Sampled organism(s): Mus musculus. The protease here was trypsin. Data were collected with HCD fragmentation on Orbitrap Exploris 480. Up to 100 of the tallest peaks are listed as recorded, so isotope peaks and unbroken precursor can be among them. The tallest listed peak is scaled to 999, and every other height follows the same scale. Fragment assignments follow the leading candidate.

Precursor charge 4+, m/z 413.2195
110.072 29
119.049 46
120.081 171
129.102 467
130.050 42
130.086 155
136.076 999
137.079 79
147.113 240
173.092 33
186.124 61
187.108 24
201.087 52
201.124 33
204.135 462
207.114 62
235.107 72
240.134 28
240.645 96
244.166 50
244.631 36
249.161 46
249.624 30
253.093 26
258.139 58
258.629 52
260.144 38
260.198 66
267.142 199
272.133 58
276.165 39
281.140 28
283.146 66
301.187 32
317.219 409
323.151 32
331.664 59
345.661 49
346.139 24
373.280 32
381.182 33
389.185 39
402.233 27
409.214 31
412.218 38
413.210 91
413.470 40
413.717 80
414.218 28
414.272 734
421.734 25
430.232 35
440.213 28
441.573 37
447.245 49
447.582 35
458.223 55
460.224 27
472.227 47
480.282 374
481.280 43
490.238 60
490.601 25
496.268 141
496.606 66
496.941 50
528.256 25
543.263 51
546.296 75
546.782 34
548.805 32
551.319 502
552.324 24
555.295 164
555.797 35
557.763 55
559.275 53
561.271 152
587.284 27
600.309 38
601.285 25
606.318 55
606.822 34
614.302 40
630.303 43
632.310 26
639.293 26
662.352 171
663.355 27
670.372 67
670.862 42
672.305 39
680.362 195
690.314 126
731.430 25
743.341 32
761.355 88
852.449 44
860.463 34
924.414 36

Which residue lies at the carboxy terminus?
Lysine (K)

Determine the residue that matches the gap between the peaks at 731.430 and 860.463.
Difference 129.033, in line with glutamate (E) (residue mass 129.043).

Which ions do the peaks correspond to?
136.076 -> Imm-Y; 129.102 -> y1-H2O; 480.282 -> y8++; 147.113 -> y1; 120.081 -> Imm-F; 130.086 -> y1-NH3; 496.268 -> y12+++; 137.079 -> Imm-Y iso1; 670.372 -> y11++; 496.606 -> y12+++ iso1; 283.146 -> a2; 260.198 -> y2; 606.318 -> y10++; 496.941 -> y12+++ iso2; 447.245 -> y11+++; 447.582 -> y11+++ iso1; 606.822 -> y10++ iso1; 860.463 -> y7; 373.280 -> y3; 548.805 -> y9++; 110.072 -> Imm-H; 460.224 -> b7++; 639.293 -> b10++; 421.734 -> y7-H2O++; 528.256 -> internal FKDH; 731.430 -> y6

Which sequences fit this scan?
- YFKDHVEKDDIIK (high)
Further peaks fit a co-eluting peptide: MKETAEAYLGK, charge 3, m/z 414.21; its peaks: 204.135 -> y2; 260.144 -> b2; 317.219 -> y3; 389.185 -> b3; 551.319 -> y5; 561.271 -> b5; 680.362 -> y6; 690.314 -> b6; 761.355 -> b7; 852.449 -> y8; 924.414 -> b8